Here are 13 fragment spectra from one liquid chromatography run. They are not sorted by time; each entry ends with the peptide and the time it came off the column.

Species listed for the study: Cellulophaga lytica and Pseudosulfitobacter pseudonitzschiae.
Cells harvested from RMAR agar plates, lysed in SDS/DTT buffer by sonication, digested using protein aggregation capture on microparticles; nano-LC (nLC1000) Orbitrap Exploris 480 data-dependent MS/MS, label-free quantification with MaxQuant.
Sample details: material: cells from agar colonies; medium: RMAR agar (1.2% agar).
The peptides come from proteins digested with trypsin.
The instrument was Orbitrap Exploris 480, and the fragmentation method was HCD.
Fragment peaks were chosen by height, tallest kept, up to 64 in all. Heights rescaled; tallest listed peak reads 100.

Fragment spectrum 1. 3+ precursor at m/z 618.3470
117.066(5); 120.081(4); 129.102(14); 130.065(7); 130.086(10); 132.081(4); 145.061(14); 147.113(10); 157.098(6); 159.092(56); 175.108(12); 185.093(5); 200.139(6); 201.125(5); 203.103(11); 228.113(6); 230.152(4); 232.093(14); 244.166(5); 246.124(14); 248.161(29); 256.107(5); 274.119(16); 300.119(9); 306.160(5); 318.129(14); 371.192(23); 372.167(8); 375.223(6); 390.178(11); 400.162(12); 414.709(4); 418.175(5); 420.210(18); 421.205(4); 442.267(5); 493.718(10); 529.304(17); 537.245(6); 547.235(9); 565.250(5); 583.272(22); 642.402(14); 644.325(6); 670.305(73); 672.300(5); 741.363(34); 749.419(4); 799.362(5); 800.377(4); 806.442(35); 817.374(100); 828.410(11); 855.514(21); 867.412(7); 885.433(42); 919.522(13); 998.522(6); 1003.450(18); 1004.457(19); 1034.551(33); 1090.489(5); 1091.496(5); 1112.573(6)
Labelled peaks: y1 (147.113); y2 (244.166); y4 (442.267); y5 (529.304); y6 (644.325); y7++ (371.192); y8 (828.410); y8++ (414.709); y9 (885.433); y10 (998.522); y11 (1112.573); b6 (642.402); b8 (855.514); y1-H2O (129.102); y1-NH3 (130.086); y9-H2O (867.412); internal-SPD (300.119)
Hits:
  MKGVLLVNLGSPDSPTPK [99%]
Probably co-isolated: SGSWFSYGDTK, charge 2, m/z 617.77; its peaks: b2 (145.061); b3 (232.093); y2 (248.161); b4 (418.175); y4 (420.210); y5 (583.272); y6 (670.305); y7 (817.374); y8 (1003.450); y9 (1090.489)
tR = 30.1 min

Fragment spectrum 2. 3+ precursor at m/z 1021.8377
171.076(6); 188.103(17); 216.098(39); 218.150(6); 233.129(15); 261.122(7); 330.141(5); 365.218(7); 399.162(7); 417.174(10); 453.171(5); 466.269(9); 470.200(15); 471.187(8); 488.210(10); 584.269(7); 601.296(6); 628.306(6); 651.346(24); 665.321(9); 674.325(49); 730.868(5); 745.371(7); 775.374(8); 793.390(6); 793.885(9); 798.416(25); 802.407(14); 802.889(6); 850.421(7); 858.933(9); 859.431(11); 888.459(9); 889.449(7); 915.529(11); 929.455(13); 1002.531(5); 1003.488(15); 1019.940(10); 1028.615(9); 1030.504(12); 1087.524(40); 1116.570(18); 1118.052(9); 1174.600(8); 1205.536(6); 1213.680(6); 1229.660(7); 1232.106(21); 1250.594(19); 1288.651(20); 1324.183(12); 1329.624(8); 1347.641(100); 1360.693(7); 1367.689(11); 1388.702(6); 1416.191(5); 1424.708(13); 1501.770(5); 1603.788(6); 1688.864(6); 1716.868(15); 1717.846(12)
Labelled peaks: y2 (218.150); y3 (365.218); y4 (466.269); y6 (651.346); y7 (798.416); y8 (929.455); y9 (1030.504); y10 (1087.524); y11 (1250.594); y12 (1347.641); y12++ (674.325); y13++ (730.868); y19++ (1118.052); y20++ (1174.600); y21++ (1232.106); y22++ (1288.651); y23++ (1324.183); y24++ (1367.689); y25++ (1424.708); b2 (216.098); b3 (330.141); b4 (417.174); b5 (488.210); b6 (601.296); b12 (1360.693); b13++ (745.371); b14 (1603.788); b15 (1716.868); b15++ (858.933); y12-H2O (1329.624); y12-H2O++ (665.321); y25-NH3++ (1416.191); b4-H2O (399.162); b5-H2O (470.200); b5-NH3 (471.187); b6-NH3 (584.269); b14-H2O++ (793.390); b14-NH3++ (793.885); b15-NH3++ (850.421); a2 (188.103); a15 (1688.864); internal-PY-CO (233.129); internal-PY (261.122); b15++ isotope (859.431)
Hits:
  NTNSAIDIFRVEENLPYGTMFGQTFAK [99%]
tR = 47.2 min

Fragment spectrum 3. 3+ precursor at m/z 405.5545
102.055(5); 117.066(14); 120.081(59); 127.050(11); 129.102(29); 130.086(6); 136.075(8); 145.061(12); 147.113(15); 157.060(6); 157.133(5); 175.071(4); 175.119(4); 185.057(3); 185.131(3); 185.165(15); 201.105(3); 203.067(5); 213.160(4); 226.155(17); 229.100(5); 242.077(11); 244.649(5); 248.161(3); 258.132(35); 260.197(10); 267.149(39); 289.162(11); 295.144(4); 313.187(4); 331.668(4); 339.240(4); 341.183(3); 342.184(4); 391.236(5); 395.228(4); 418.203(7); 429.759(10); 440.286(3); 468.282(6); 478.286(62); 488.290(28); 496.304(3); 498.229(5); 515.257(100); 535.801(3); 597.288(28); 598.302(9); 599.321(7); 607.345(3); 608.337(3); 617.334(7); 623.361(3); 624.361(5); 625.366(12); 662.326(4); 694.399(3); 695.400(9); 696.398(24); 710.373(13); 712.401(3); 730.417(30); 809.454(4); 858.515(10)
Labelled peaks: y1 (147.113); y2 (260.197); y3 (391.236); y4 (488.290); y4++ (244.649); y5 (617.334); y6 (730.417); y7 (858.515); y7++ (429.759); y8++ (478.286); y9++ (535.801); b2 (145.061); y1-H2O (129.102); y1-NH3 (130.086); y5-H2O (599.321); y6-H2O (712.401); b2-H2O (127.050); b3-H2O (242.077); a2 (117.066); internal-PKI (339.240); internal-DPK (341.183); internal-PML (342.184); internal-PKIE (468.282); imm E (102.055)
Hits:
  GSDPKIEPMLK [99%]
tR = 19.1 min

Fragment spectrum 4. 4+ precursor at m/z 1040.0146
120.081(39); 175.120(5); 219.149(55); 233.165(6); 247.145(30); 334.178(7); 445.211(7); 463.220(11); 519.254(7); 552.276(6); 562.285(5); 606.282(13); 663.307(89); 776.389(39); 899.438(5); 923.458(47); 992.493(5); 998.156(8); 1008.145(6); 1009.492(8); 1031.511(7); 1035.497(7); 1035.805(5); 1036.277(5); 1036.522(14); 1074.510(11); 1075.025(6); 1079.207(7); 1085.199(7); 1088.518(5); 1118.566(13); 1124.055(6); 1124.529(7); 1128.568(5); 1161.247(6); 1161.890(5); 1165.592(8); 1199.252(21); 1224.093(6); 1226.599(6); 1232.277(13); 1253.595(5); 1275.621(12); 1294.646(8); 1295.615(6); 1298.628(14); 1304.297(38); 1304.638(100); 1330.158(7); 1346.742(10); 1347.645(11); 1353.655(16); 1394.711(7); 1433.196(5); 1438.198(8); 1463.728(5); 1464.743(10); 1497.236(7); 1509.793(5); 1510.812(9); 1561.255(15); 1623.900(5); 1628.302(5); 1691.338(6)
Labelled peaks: y1 (175.120); y4 (519.254); y5 (606.282); y6 (663.307); y7 (776.389); y8 (923.458); y10 (1165.592); y11 (1294.646); y13 (1464.743); y20++ (1074.510); y21++ (1124.055); y25++ (1330.158); y30+++ (1085.199); y32+++ (1161.247); y33+++ (1199.252); y34+++ (1232.277); y36+++ (1304.297); b2 (247.145); b3 (334.178); b4 (463.220); b5 (562.285); b16++ (899.438); b28+++ (998.156); b29++ (1561.255); b31++ (1691.338); b4-H2O (445.211); a2 (219.149); p-H2O++++ (1035.497); imm F (120.081); y36+++ isotope (1304.638)
Hits:
  VFSEVNEVAEEHKADLIVMGSHGVDGLEEIFIGSNTER [99%]
tR = 44.6 min

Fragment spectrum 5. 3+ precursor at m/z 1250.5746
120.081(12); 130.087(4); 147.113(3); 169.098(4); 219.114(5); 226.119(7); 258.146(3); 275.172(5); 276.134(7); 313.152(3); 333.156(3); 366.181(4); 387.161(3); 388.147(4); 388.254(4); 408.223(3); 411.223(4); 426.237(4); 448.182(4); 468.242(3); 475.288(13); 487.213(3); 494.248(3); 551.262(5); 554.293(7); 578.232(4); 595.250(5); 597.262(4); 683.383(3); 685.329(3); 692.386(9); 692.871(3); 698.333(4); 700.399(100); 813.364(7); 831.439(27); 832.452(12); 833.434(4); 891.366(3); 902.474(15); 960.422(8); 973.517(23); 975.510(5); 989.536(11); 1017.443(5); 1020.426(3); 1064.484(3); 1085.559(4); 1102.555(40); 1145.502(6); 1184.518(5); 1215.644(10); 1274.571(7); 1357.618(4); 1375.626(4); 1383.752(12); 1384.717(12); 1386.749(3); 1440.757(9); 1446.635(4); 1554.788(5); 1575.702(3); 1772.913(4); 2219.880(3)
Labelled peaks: y1 (147.113); y2 (275.172); y3 (388.254); y4 (475.288); y6 (700.399); y7 (831.439); y8 (902.474); y9 (973.517); y10 (1102.555); y11 (1215.644); y13 (1383.752); y14 (1440.757); y15 (1554.788); b2 (219.114); b3 (366.181); b4 (494.248); b5 (551.262); b6 (698.333); b7 (813.364); b8 (960.422); b9 (1017.443); b10 (1145.502); b13 (1446.635); y1-NH3 (130.087); y2-NH3 (258.146); y6-NH3 (683.383); internal-PA (169.098); internal-PQ (226.119); internal-FQ (276.134); internal-PQS (313.152); internal-FQG (333.156); internal-SENG (388.147); internal-PAIE (411.223); internal-PQSL (426.237); internal-QGFD (448.182); internal-PQSLQ (554.293); imm F (120.081)
Hits:
  AFFQGFDFGQETAQEEFSENGPAIEAAMPQSLQK [99%]
tR = 47.2 min

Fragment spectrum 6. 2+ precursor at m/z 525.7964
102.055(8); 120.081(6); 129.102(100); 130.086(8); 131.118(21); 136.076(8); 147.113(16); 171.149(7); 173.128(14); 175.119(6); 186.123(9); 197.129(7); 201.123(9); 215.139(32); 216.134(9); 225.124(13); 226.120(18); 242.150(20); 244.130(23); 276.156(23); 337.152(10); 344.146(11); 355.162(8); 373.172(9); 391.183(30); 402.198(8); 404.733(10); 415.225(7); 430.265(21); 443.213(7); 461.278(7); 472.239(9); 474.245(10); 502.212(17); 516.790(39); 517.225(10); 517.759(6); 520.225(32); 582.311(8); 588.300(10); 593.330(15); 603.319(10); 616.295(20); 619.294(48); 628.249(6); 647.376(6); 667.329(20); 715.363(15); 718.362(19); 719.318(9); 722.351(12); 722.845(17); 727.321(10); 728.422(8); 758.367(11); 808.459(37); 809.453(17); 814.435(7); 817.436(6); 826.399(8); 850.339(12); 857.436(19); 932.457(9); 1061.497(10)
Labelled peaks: y1 (147.113); y4 (430.265); y5 (593.330); y7 (808.459); y7++ (404.733); y8++ (461.278); y1-H2O (129.102); y1-NH3 (130.086); b2-H2O (225.124); b5-H2O (603.319); a1 (102.055); a2 (215.139); p-H2O++ (516.790); imm Y (136.076)
Hits:
  EISKYPSVK [99%]
tR = 11.8 min

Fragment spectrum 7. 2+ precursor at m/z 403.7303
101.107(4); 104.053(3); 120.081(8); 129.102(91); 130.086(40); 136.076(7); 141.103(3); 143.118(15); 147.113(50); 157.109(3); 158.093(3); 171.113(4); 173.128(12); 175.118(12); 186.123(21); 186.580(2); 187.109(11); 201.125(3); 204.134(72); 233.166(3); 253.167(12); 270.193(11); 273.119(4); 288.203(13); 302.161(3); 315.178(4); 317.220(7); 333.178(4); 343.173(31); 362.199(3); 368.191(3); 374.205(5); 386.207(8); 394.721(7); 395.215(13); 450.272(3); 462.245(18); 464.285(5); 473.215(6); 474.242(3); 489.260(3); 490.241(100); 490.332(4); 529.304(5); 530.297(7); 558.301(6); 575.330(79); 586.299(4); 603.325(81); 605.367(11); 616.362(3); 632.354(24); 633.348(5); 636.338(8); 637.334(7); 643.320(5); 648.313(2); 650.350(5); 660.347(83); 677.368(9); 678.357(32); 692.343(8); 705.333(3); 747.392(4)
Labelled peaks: y1 (147.113); y2 (204.134); y3 (317.220); y4 (464.285); y6 (650.350); b3 (343.173); b4 (490.241); b5 (603.325); b6 (660.347); y1-H2O (129.102); y1-NH3 (130.086); y2-H2O (186.123); y2-NH3 (187.109); b4-NH3 (473.215); b5-NH3 (586.299); b6-NH3 (643.320); a3 (315.178); a4 (462.245); a5 (575.330); a6 (632.354); p-H2O++ (394.721); p-NH3++ (395.215); internal-LG-CO (143.118); internal-LG (171.113); imm K (101.107); imm F (120.081)
Hits:
  RGEFLGK [99%]
tR = 12.2 min

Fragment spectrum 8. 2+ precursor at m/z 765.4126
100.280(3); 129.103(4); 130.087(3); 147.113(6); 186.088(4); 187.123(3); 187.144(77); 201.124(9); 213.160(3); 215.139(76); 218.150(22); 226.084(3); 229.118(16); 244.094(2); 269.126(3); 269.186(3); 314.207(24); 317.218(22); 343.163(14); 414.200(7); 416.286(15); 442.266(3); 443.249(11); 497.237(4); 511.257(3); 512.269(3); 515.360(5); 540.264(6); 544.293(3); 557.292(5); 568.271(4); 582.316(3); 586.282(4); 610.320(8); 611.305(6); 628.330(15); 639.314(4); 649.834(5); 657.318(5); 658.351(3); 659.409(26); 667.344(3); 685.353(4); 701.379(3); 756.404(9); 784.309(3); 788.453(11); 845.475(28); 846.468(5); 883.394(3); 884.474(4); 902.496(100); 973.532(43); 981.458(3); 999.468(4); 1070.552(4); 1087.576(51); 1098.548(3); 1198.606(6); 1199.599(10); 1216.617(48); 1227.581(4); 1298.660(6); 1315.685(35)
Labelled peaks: y1 (147.113); y2 (218.150); y3 (317.218); y4 (416.286); y5 (515.360); y7 (659.409); y8 (788.453); y9 (845.475); y10 (902.496); y11 (973.532); y12 (1087.576); y12++ (544.293); y13 (1216.617); y14 (1315.685); y14++ (658.351); b2 (215.139); b3 (314.207); b4 (443.249); b5 (557.292); b6 (628.330); b7 (685.353); y1-H2O (129.103); y1-NH3 (130.087); y2-NH3 (201.124); y12-NH3 (1070.552); y13-H2O (1198.606); y13-NH3 (1199.599); y14-NH3 (1298.660); y14-NH3++ (649.834); b5-NH3 (540.264); b6-H2O (610.320); b6-NH3 (611.305); b7-H2O (667.344); a2 (187.144); p-H2O++ (756.404); internal-NA (186.088); internal-IV (213.160); internal-EN-H2O (226.084); internal-VE (229.118); internal-EN (244.094); internal-VEN (343.163); internal-VENA (414.200)
Hits:
  TIVENAGGEGSVVVAK [99%]
tR = 20.1 min

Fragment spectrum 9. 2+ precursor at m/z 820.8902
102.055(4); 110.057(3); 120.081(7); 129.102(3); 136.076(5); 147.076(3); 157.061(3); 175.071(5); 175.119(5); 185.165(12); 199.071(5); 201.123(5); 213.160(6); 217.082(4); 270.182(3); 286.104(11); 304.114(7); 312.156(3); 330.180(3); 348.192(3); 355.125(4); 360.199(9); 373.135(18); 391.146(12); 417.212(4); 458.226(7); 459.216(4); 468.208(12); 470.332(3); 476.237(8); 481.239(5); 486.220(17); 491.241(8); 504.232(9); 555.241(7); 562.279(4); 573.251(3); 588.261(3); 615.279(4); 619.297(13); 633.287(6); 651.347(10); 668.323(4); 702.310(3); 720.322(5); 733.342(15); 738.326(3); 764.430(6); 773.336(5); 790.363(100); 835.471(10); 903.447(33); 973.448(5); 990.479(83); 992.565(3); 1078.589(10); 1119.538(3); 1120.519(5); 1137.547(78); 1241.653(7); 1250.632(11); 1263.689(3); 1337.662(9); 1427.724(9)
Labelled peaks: y1 (175.119); y3 (360.199); y4 (491.241); y5 (562.279); y6 (619.297); y7 (733.342); y8 (790.363); y9 (903.447); y10 (990.479); y11 (1137.547); y12 (1250.632); y13 (1337.662); b2 (175.071); b3 (304.114); b4 (391.146); b5 (504.232); b7 (738.326); y8-NH3 (773.336); y10-NH3 (973.448); y11-H2O (1119.538); y11-NH3 (1120.519); b2-H2O (157.061); b3-H2O (286.104); b4-H2O (373.135); b5-H2O (486.220); b6-H2O (633.287); b7-H2O (720.322); a2 (147.076); a5 (476.237); internal-SE-H2O (199.071); internal-SL (201.123); internal-SE (217.082); internal-SLF-H2O (330.180); internal-SLF (348.192); imm E (102.055); imm F (120.081)
Hits:
  SSESLFSIGNGAMGQR [99%]
tR = 32.4 min

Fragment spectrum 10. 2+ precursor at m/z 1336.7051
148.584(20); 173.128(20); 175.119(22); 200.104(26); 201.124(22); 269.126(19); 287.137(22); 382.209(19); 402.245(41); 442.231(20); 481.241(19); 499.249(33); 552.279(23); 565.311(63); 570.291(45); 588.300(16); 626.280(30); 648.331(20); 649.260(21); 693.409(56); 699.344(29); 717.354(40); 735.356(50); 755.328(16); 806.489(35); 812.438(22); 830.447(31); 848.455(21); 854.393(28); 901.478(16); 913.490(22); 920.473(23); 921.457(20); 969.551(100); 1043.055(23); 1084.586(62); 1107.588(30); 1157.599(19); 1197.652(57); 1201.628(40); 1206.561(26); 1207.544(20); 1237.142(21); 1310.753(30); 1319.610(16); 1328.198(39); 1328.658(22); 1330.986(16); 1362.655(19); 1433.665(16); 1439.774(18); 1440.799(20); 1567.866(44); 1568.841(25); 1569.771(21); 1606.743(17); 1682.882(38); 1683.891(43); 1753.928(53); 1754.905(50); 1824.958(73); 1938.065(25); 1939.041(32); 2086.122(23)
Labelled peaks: y1 (175.119); y3 (402.245); y4 (565.311); y5 (693.409); y6 (806.489); y7 (969.551); y8 (1084.586); y9 (1197.652); y10 (1310.753); y11 (1439.774); y12 (1567.866); y13 (1682.882); y14 (1753.928); y15 (1824.958); y16 (1938.065); y17++ (1043.055); y20++ (1157.599); b2 (201.124); b7 (588.300); b8 (735.356); b9 (848.455); b14 (1362.655); b5-H2O (442.231); b6-H2O (499.249); b7-H2O (570.291); b8-H2O (717.354); b9-H2O (830.447); b10-H2O (901.478); a2 (173.128); p-NH3++ (1328.198); y13 isotope (1683.891)
Hits:
  SLASTGAFIAADQEIIDYLKYNLR [99%]
tR = 55.5 min

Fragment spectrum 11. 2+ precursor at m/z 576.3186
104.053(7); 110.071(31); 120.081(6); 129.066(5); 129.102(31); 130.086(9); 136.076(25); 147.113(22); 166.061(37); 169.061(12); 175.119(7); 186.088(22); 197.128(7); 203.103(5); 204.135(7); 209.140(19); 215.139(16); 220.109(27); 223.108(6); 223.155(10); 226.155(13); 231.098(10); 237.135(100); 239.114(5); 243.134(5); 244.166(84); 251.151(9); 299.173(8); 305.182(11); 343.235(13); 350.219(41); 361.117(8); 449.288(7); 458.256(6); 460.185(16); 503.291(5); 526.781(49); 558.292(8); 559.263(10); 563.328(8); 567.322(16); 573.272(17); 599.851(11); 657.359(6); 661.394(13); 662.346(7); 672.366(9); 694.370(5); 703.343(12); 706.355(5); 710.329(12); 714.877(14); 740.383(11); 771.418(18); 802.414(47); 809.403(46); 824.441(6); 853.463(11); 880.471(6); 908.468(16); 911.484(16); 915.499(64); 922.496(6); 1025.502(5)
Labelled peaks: y1 (147.113); y2 (244.166); y3 (343.235); y6 (703.343); y7 (802.414); y8 (915.499); y9++ (526.781); b2 (237.135); b3 (350.219); b4 (449.288); b5 (563.328); b6 (694.370); b7 (809.403); b8 (908.468); y1-H2O (129.102); y1-NH3 (130.086); y2-H2O (226.155); a2 (209.140); a8 (880.471); internal-VP (197.128); internal-HI-CO (223.155); internal-HI (251.151); internal-NMD (361.117); internal-VNMD (460.185); imm M (104.053); imm H (110.071)
Hits:
  VHIVNMDVPK [99%]
tR = 21.1 min

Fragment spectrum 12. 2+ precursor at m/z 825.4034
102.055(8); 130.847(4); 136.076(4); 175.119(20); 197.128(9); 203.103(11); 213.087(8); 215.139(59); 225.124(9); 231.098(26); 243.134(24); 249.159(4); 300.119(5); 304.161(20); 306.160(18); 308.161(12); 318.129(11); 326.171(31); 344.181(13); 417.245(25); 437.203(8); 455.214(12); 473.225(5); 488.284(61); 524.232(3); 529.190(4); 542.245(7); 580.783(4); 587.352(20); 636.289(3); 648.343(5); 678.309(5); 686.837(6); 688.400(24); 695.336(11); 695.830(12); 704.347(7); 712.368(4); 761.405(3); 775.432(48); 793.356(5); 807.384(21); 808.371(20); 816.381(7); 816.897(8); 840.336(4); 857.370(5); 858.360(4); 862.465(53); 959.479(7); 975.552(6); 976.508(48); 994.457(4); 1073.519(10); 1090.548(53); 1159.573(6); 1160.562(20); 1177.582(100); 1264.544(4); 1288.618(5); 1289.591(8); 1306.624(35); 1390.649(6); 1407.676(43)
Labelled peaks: y1 (175.119); y2 (304.161); y3 (417.245); y4 (488.284); y5 (587.352); y6 (688.400); y7 (775.432); y8 (862.465); y9 (976.508); y10 (1090.548); y11 (1177.582); y12 (1306.624); y13 (1407.676); y13++ (704.347); b2 (243.134); b3 (344.181); b4 (473.225); y9-NH3 (959.479); y10-NH3 (1073.519); y11-H2O (1159.573); y11-NH3 (1160.562); y11-NH3++ (580.783); y12-H2O (1288.618); y12-NH3 (1289.591); y13-NH3 (1390.649); y13-H2O++ (695.336); y13-NH3++ (695.830); b2-H2O (225.124); b3-H2O (326.171); b4-H2O (455.214); b5-H2O (542.245); b8-H2O (857.370); a1 (102.055); a2 (215.139); p-NH3++ (816.897); internal-TE-CO (203.103); internal-TE-H2O (213.087); internal-TE (231.098); internal-TES-H2O (300.119); internal-TES (318.129)
Hits:
  EITESNNSSTVALER [99%]
tR = 18.2 min

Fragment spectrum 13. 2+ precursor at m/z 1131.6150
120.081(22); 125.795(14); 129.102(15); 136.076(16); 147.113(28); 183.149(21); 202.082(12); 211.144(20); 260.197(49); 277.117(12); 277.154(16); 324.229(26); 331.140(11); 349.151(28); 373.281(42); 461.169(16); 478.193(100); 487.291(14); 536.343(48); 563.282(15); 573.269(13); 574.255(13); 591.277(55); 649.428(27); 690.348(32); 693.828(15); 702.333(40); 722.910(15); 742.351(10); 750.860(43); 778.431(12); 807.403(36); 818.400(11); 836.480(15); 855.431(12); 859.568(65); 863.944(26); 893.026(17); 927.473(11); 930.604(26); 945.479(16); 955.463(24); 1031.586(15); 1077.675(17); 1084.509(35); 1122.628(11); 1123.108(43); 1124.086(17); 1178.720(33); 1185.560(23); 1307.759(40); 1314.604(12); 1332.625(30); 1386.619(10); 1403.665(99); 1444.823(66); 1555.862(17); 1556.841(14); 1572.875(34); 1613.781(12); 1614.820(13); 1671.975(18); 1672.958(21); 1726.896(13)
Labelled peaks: y1 (147.113); y2 (260.197); y3 (373.281); y4 (536.343); y5 (649.428); y7 (859.568); y8 (930.604); y9 (1077.675); y10 (1178.720); y11 (1307.759); y12 (1444.823); y12++ (722.910); y13 (1572.875); y14++ (836.480); y15++ (893.026); b2 (202.082); b3 (349.151); b4 (478.193); b5 (591.277); b6 (690.348); b7 (818.400); b8 (955.463); b9 (1084.509); b10 (1185.560); b11 (1332.625); b12 (1403.665); b12++ (702.333); b13++ (750.860); b14 (1613.781); b14++ (807.403); b15 (1726.896); b15++ (863.944); b16++ (945.479); y1-H2O (129.102); y13-NH3 (1555.862); y13-NH3++ (778.431); b3-H2O (331.140); b4-NH3 (461.169); b5-H2O (573.269); b5-NH3 (574.255); b11-H2O (1314.604); b12-NH3 (1386.619); b12-NH3++ (693.828); b13-NH3++ (742.351); b15-NH3++ (855.431); a5 (563.282); a8 (927.473); p-NH3++ (1123.108); internal-PI-CO (183.149); internal-PI (211.144); internal-FE (277.117); internal-LY (277.154); internal-PIL (324.229); internal-PILY (487.291); imm F (120.081); imm Y (136.076)
Hits:
  NSFEIVQHETFAPILYLLK [99%]
tR = 51.3 min